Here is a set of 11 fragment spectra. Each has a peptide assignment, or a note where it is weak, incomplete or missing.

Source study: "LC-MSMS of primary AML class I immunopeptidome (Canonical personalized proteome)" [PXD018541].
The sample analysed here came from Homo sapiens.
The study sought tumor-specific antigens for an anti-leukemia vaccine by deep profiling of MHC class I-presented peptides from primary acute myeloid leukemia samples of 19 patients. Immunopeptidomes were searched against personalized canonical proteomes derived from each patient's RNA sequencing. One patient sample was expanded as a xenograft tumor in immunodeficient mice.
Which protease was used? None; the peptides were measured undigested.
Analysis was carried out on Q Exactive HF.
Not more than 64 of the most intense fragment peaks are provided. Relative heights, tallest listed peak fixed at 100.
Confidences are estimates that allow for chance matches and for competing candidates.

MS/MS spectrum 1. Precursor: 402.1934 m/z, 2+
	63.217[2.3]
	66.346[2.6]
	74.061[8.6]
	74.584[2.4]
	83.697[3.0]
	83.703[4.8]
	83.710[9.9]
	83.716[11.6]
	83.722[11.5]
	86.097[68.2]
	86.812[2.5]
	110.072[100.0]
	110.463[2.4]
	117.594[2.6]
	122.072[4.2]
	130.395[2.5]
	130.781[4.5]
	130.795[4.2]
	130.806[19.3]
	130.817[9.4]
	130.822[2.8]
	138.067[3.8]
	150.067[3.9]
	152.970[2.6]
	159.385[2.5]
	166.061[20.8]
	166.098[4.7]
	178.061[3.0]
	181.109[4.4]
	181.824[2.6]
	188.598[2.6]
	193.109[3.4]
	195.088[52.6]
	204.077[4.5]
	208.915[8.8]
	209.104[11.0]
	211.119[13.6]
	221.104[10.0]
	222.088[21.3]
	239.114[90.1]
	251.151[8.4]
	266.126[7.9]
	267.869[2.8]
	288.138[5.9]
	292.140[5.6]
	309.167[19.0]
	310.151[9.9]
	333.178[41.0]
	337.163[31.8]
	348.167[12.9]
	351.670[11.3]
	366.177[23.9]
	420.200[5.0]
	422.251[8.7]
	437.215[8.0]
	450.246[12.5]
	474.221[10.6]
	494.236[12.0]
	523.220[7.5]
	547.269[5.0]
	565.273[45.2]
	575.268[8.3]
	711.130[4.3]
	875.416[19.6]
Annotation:
| m/z | ion |
|---|---|
| 110.072 | H immonium |
| 239.114 | b2 |
| 565.273 | y6 |
| 211.119 | a2 |
| 494.236 | b5 |
| 221.104 | b2-H2O |
| 310.151 | b3 |
| 74.061 | T immonium |
| 292.140 | b3-H2O |
| 547.269 | y6-H2O |
Candidates:
1) HTASPHPG | 60%

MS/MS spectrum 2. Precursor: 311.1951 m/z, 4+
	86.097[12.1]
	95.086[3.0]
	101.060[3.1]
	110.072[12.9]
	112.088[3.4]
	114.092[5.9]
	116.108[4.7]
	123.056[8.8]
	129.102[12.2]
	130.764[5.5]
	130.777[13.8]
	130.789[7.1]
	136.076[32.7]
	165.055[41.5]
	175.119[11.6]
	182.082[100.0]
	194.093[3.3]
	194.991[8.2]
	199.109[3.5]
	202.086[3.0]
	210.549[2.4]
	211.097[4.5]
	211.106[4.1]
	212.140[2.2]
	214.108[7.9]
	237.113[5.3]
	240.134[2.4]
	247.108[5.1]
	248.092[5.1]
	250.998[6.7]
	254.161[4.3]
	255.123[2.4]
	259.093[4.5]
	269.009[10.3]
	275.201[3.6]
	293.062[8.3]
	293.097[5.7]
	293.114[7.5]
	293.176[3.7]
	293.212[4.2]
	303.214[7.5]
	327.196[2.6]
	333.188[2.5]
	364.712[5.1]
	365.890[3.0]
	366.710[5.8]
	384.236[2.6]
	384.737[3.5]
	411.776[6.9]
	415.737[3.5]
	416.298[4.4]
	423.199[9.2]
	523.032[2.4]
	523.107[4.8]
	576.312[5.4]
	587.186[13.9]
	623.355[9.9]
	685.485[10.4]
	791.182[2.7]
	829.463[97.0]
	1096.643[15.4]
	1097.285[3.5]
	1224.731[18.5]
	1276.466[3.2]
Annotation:
| m/z | ion |
|---|---|
| 136.076 | Y immonium |
| 1096.643 | y8-NH3 |
| 110.072 | H immonium |
| 86.097 | L/I immonium |
| 175.119 | y1 |
| 685.485 | y5 |
| 303.214 | y2 |
| 411.776 | y6^2+ |
| 416.298 | y3 |
| 112.088 | R-NH3 immonium |
| 240.134 | b2-NH3 |
Candidates:
1) KQYHRILKR | 99%

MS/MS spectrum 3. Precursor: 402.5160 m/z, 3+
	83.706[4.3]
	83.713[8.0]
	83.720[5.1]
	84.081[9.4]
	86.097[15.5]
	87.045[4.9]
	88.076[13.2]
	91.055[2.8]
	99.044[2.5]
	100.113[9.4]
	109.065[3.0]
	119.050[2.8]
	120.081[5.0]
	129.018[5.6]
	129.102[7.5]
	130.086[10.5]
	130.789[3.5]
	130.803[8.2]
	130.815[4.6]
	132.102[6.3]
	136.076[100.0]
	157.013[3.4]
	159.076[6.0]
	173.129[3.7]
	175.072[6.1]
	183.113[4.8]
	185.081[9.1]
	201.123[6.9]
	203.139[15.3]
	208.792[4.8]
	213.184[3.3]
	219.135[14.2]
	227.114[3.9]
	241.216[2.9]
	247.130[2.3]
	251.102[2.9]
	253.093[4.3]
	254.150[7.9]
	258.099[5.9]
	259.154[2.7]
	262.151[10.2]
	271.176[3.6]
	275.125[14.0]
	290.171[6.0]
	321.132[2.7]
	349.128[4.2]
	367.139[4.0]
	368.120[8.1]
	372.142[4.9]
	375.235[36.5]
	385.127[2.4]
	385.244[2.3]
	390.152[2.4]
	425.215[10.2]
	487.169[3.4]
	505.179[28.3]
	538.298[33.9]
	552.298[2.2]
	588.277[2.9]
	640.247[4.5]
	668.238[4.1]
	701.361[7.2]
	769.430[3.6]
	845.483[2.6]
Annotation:
| m/z | ion |
|---|---|
| 136.076 | Y immonium |
| 375.235 | y3 |
| 538.298 | y4 |
| 505.179 | b4 |
| 86.097 | L/I immonium |
| 275.125 | b2 |
| 368.120 | internal HDD |
| 701.361 | y5 |
| 132.102 | y1 |
| 372.142 | b3-H2O |
| 640.247 | a5 |
| 253.093 | b4^2+ |
| 668.238 | b5 |
| 271.176 | y2-NH3 |
| 487.169 | b4-H2O |
| 251.102 | internal YS |
| 390.152 | b3 |
| 247.130 | a2 |
Candidates:
1) HHDDYYSRL | 99%

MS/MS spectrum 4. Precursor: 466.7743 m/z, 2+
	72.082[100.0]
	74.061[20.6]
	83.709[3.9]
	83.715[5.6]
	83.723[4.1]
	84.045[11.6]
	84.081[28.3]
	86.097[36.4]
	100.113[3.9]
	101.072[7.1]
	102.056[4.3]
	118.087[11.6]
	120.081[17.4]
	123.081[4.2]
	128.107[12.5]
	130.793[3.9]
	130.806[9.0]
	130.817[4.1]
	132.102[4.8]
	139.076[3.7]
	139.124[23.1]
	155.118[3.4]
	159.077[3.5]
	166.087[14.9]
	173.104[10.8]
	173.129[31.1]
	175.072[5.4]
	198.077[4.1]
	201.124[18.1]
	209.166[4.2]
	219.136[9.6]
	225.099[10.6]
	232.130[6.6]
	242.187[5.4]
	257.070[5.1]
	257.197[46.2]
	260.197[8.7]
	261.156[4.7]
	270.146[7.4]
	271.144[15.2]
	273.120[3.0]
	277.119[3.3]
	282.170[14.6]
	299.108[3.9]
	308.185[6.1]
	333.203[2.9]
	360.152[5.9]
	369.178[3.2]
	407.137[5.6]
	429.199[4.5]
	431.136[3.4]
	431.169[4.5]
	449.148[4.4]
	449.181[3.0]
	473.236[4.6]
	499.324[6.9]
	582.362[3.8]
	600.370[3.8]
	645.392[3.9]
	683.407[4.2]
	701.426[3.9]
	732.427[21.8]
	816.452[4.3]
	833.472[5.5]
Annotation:
| m/z | ion |
|---|---|
| 72.082 | V immonium |
| 86.097 | L/I immonium |
| 173.129 | a2 |
| 84.081 | K-NH3 immonium |
| 732.427 | y7 |
| 74.061 | T immonium |
| 201.124 | b2 |
| 84.045 | Q-NH3 immonium |
| 260.197 | y2 |
| 270.146 | b3-H2O |
| 101.072 | Q immonium |
| 360.152 | internal SSGQ |
| 833.472 | y8 |
| 242.187 | y2-H2O |
| 132.102 | y1 |
| 816.452 | y8-NH3 |
| 645.392 | y6 |
| 273.120 | internal SGQ |
Candidates:
1) VTSSGQIKL | 99%

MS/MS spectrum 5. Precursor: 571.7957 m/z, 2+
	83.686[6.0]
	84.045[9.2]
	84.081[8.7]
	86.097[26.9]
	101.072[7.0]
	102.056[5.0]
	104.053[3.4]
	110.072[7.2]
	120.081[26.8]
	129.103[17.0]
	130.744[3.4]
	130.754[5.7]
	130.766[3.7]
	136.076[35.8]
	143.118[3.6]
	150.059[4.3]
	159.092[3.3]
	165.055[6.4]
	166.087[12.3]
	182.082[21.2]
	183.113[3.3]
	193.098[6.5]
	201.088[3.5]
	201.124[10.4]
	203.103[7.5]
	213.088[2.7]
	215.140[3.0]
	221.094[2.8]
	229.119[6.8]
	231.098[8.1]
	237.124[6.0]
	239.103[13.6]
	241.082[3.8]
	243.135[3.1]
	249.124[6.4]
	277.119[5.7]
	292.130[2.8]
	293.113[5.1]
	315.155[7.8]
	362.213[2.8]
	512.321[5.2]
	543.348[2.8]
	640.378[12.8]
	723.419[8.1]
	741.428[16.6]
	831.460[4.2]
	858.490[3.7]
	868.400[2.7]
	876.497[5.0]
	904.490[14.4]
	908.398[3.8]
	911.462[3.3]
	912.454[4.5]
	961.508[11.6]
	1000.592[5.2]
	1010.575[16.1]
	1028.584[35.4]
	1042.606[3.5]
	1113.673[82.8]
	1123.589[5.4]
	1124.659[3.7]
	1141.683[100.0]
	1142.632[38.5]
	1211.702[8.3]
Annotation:
| m/z | ion |
|---|---|
| 136.076 | Y immonium |
| 86.097 | L/I immonium |
| 182.082 | y1 |
| 741.428 | b6 |
| 904.490 | b7 |
| 239.103 | y2 |
| 640.378 | b5 |
| 961.508 | b8 |
| 84.045 | E-H2O immonium |
| 723.419 | b6-H2O |
| 101.072 | Q immonium |
| 512.321 | b4 |
| 876.497 | a7 |
| 102.056 | E immonium |
| 221.094 | y2-H2O |
| 362.213 | b6-H2O^2+ |
Candidates:
1) REILQTYGY | 99%

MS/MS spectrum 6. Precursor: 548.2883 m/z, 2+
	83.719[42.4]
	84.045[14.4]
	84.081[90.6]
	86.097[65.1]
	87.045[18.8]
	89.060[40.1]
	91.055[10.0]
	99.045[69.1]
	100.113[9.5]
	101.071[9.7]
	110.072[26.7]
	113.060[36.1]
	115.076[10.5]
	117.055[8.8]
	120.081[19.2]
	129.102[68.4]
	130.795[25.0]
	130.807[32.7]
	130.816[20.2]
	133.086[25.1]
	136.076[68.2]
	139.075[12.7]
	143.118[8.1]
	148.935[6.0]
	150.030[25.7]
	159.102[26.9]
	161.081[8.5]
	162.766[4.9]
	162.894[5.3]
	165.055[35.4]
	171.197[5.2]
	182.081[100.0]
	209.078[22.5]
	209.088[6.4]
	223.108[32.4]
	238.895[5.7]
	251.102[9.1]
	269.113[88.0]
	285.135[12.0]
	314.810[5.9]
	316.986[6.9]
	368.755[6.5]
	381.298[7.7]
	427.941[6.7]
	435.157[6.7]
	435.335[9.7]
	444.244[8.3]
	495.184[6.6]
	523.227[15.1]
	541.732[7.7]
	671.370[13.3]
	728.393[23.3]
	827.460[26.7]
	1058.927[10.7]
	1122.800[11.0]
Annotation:
| m/z | ion |
|---|---|
| 182.081 | y1 |
| 84.081 | K-NH3 immonium |
| 269.113 | y2 |
| 136.076 | Y immonium |
| 86.097 | L/I immonium |
| 827.460 | b8 |
| 728.393 | b7 |
| 84.045 | E-H2O immonium |
| 671.370 | b6 |
| 251.102 | y2-H2O |
| 444.244 | b4 |
Candidates:
1) KSVENLGVSY | 99%

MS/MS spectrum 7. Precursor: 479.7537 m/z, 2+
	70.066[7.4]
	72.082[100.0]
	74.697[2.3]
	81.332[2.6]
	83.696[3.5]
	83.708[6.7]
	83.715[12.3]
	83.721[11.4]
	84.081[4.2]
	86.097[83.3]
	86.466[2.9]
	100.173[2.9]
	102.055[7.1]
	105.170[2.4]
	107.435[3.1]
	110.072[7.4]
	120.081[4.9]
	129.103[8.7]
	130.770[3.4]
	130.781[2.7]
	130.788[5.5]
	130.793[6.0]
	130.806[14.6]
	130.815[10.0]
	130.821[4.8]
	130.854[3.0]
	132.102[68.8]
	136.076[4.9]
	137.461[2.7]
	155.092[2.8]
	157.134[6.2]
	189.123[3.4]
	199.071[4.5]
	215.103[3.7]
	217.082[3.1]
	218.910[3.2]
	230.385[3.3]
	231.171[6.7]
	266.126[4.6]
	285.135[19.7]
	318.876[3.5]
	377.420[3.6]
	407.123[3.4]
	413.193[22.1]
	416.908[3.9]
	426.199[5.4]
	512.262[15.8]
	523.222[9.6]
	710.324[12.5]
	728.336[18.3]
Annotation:
| m/z | ion |
|---|---|
| 72.082 | V immonium |
| 86.097 | L/I immonium |
| 132.102 | y1 |
| 413.193 | b3 |
| 285.135 | b2 |
| 728.336 | b6 |
| 512.262 | b4 |
| 710.324 | b6-H2O |
| 110.072 | H immonium |
| 102.055 | E immonium |
| 231.171 | y2 |
| 120.081 | F immonium |
| 266.126 | internal HQ |
| 199.071 | internal SE-H2O |
| 217.082 | internal SE |
Candidates:
1) FHQVSEVL | 99%

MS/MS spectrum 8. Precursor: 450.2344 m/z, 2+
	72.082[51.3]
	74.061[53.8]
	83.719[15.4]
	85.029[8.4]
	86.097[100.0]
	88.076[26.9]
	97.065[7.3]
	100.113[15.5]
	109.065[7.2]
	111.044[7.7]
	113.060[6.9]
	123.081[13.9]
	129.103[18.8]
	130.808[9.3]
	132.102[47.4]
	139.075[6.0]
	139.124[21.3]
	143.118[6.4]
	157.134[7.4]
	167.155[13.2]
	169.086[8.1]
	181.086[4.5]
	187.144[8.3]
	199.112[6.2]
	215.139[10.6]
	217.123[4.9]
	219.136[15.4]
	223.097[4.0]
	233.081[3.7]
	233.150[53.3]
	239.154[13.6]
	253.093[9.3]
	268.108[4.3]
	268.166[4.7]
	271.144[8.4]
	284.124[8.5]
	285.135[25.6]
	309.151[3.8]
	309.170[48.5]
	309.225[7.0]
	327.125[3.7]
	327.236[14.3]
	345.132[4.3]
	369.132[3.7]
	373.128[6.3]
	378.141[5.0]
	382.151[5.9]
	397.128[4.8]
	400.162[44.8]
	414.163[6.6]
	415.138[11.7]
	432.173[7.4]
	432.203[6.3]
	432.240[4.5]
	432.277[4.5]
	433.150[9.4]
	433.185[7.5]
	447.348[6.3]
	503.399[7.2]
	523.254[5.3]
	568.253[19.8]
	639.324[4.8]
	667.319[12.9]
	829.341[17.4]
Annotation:
| m/z | ion |
|---|---|
| 86.097 | L/I immonium |
| 74.061 | T immonium |
| 233.150 | y2 |
| 72.082 | V immonium |
| 132.102 | y1 |
| 400.162 | b3 |
| 285.135 | b2 |
| 568.253 | b5 |
| 667.319 | b6 |
| 215.139 | y2-H2O |
| 253.093 | internal HD |
| 284.124 | internal DPA |
| 382.151 | b3-H2O |
| 639.324 | a6 |
| 268.166 | internal PAV |
Candidates:
1) FHDPAVTL | 99%

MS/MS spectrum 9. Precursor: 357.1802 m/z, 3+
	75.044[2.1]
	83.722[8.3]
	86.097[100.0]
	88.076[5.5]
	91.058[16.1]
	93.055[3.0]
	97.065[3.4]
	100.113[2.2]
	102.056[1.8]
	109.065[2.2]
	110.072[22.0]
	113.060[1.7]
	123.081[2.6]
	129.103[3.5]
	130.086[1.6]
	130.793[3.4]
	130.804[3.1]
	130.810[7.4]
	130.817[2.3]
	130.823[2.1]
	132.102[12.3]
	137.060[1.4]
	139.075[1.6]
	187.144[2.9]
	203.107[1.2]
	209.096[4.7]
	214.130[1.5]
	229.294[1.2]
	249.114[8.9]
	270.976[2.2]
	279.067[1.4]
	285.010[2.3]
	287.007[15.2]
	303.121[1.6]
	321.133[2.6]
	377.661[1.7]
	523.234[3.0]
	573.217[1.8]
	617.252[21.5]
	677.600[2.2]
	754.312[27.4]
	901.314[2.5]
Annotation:
| m/z | ion |
|---|---|
| 86.097 | L/I immonium |
| 754.312 | b6 |
| 110.072 | H immonium |
| 617.252 | b5 |
| 132.102 | y1 |
| 102.056 | E immonium |
| 377.661 | b6^2+ |
Candidates:
1) TRDEDHIAL | 85%

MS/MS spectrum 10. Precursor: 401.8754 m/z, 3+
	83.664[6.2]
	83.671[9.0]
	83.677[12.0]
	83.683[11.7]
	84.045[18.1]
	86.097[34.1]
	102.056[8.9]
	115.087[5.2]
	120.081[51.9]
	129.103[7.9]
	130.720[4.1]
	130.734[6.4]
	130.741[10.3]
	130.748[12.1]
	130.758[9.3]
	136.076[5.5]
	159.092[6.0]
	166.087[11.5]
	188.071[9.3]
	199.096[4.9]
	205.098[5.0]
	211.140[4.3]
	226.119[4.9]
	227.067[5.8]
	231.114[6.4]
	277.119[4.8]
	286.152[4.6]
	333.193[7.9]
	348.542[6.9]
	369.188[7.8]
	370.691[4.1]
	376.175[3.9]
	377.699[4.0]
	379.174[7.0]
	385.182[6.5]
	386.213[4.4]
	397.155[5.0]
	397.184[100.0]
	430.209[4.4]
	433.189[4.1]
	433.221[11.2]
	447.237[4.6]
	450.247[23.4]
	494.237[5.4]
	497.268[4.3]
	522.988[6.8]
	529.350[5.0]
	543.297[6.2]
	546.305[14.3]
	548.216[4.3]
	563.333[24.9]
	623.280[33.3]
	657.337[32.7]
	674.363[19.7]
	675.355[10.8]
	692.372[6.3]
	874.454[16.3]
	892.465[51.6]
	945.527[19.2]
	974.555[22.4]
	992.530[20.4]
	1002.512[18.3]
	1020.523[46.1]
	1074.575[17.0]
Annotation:
| m/z | ion |
|---|---|
| 397.184 | b3-H2O |
| 120.081 | F immonium |
| 892.465 | b7-H2O |
| 1020.523 | b8-H2O |
| 86.097 | L/I immonium |
| 623.280 | b5-H2O |
| 563.333 | y4 |
| 450.247 | y3 |
| 674.363 | y5-H2O |
| 945.527 | y7 |
| 84.045 | E-H2O immonium |
| 1074.575 | y8 |
| 546.305 | y4-NH3 |
| 166.087 | y1 |
| 433.221 | y3-NH3 |
| 675.355 | y5-NH3 |
| 102.056 | a1 |
| 692.372 | y5 |
| 494.237 | b4-H2O |
| 199.096 | b3-H2O^2+ |
| 277.119 | y2-NH3 |
| 286.152 | internal ER |
| 386.213 | y6-H2O^2+ |
Candidates:
1) EERPELRQF | 99%

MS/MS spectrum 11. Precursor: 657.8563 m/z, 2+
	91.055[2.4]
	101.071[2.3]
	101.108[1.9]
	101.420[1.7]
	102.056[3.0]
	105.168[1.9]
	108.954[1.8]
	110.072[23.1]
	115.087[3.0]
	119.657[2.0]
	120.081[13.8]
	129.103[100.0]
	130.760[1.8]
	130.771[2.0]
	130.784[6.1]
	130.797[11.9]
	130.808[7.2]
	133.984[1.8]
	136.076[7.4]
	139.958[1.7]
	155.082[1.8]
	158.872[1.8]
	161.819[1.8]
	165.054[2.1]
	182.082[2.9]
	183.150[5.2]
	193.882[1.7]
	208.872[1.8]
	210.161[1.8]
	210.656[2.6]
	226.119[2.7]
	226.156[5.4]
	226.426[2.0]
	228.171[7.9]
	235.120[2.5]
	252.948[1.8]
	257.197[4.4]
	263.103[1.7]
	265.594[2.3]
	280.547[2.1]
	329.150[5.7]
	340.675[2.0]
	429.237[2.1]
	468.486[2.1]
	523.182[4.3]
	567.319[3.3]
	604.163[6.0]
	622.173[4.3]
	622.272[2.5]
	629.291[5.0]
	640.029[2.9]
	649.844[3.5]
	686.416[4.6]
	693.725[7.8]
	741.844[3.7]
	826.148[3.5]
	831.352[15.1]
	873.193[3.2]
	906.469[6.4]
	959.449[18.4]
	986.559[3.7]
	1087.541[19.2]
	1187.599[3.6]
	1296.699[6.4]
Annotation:
| m/z | ion |
|---|---|
| 1087.541 | y9 |
| 959.449 | y8 |
| 831.352 | y7 |
| 120.081 | F immonium |
| 228.171 | b2 |
| 136.076 | Y immonium |
| 329.150 | y2 |
| 629.291 | y5 |
| 686.416 | b6 |
| 986.559 | b9 |
| 567.319 | b10^2+ |
| 182.082 | y1 |
| 101.108 | a1 |
| 210.161 | b2-H2O |
Candidates:
1) KVKKSDKGDFY | 99%